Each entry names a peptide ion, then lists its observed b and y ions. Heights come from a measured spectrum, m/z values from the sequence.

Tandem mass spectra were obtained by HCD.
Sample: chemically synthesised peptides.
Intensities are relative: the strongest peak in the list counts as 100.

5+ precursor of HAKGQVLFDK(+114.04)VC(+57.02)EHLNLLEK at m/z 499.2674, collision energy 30
* 147.113 <23> = y1
* 209.103 <9> = b2
* 276.155 <16> = y2
* 311.177 <11> = b6++
* 337.198 <2> = b3
* 367.719 <25> = b7++
* 389.239 <9> = y3
* 413.560 <4> = b10+++
* 433.758 <15> = y7++
* 441.253 <15> = b8++
* 498.280 <10> = y8++
* 498.767 <50> = b9++
* 499.601 <8> = y11+++
* 499.926 <5> = b12+++
* 502.324 <9> = y4
* 522.278 <6> = b5
* 578.295 <100> = y9++
* 586.966 <5> = y13+++
* 588.626 <5> = b14+++
* 616.366 <20> = y5
* 619.836 <8> = b10++
* 621.347 <13> = b6
* 626.321 <12> = b15+++
* 627.829 <61> = y10++
* 664.335 <12> = b16+++
* 702.030 <4> = b17+++
* 729.451 <15> = y6
* 734.431 <13> = b7
* 748.898 <4> = y11++
* 749.385 <5> = b12++
* 866.509 <10> = y7
* 879.946 <4> = y13++
* 995.552 <7> = y8
* 996.526 <6> = b9
* 1155.583 <4> = y9

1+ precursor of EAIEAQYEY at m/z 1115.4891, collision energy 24
* 201.087 <6> = b2
* 314.171 <17> = b3
* 443.214 <16> = b4
* 474.187 <17> = y3
* 514.251 <31> = b5
* 602.246 <38> = y4
* 642.309 <84> = b6
* 673.283 <21> = y5
* 802.325 <17> = y6
* 805.373 <100> = b7
* 915.409 <10> = y7
* 934.415 <82> = b8

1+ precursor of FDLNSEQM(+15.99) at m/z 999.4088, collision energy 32
* 166.053 <75> = y1
* 263.103 <62> = b2
* 294.112 <100> = y2
* 376.187 <28> = b3
* 423.154 <10> = y3
* 490.230 <21> = b4
* 510.186 <28> = y4
* 577.262 <18> = b5
* 624.229 <8> = y5
* 706.304 <18> = b6
* 737.313 <5> = y6
* 834.363 <7> = b7

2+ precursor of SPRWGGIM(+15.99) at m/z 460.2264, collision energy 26
* 166.053 <96> = y1
* 185.092 <2> = b2
* 279.137 <8> = y2
* 321.161 <1> = b6++
* 336.159 <2> = y3
* 341.193 <7> = b3
* 377.703 <3> = b7++
* 393.180 <3> = y4
* 416.710 <10> = y7++
* 527.273 <4> = b4
* 579.260 <4> = y5
* 584.294 <8> = b5
* 641.315 <21> = b6
* 735.361 <6> = y6
* 754.399 <100> = b7
* 832.413 <2> = y7